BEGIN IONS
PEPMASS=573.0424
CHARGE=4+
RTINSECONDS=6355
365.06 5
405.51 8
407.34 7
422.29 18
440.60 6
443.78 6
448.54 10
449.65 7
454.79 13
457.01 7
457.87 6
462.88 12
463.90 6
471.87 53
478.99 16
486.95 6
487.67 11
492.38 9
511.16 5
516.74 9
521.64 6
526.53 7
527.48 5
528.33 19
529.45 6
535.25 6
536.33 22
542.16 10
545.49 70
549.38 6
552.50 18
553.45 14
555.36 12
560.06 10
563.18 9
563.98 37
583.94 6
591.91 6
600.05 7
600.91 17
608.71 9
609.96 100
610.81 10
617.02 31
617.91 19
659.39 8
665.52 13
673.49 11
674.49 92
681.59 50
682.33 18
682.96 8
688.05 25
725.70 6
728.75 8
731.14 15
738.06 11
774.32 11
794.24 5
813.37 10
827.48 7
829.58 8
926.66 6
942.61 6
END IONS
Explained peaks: none
Rank 1: no peptide assigned
Precursor neutral mass: 2288.140 Da

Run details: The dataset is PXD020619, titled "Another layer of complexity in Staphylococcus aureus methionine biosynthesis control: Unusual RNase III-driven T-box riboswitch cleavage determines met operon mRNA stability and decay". In terms of species, the sample is from Staphylococcus aureus subsp. aureus str. Newman. Peptides were produced with trypsin as the protease. The data were collected using CID fragmentation. Fragment tolerance: 0.5 m/z.